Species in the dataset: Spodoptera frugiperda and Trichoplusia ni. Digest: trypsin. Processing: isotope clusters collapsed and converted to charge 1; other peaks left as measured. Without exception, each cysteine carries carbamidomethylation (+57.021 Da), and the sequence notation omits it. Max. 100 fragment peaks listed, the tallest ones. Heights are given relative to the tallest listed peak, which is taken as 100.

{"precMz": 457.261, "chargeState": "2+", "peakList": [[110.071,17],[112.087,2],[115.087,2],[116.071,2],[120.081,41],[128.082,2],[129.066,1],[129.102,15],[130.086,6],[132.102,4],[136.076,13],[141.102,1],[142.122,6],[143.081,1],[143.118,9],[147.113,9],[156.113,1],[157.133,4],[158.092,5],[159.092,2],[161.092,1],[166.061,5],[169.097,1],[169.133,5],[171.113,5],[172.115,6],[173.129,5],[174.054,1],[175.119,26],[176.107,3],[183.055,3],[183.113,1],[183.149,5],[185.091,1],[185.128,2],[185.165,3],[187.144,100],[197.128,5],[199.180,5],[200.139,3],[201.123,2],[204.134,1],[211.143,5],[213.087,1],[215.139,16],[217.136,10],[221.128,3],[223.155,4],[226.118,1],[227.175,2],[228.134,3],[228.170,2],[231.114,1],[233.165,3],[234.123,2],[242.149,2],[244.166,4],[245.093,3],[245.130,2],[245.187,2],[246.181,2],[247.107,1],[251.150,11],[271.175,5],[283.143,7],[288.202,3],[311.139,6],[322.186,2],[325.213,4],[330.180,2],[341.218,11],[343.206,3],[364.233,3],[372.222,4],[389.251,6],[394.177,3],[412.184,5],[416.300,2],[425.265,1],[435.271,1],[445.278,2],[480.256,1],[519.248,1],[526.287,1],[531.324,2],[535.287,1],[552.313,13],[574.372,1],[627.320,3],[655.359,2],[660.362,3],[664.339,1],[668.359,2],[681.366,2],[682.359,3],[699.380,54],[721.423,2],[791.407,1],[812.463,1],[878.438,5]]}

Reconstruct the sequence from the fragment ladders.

The precursor at m/z 457.261, charge 2+, has a neutral mass of 912.507 Da.

y fragments, read from the C-terminus, starting with one water and one proton (19.018):
y1 175.119: +156.101 = R
y2 288.202: +113.083 = L/I
y3 389.251: +101.049 = T
y4 552.313: +163.062 = Y
y5 699.380: +147.067 = F
y6 812.463: +113.083 = L/I
Last y ion to whole peptide (MH+): 101.05 = T

TIFYTLR matches; calculated mass 912.507 Da. The steps do not tell L from I, so the letters chosen there are not shown by the ladders.

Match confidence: 0.99
Peak labels: 112.087 is R-NH3 immonium, 120.081 is F immonium, 136.076 is Y immonium, 158.092 is y1-NH3, 175.119 is y1, 187.144 is a2, 197.128 is b2-H2O, 215.139 is b2, 271.175 is y2-NH3, 283.143 is internal FY-CO, 288.202 is y2, 311.139 is internal FY, 372.222 is y3-NH3, 389.251 is y3, 394.177 is internal FYT-H2O, 412.184 is internal FYT, 535.287 is y4-NH3, 552.313 is y4, 681.366 is y5-H2O, 682.359 is y5-NH3, 699.380 is y5, 812.463 is y6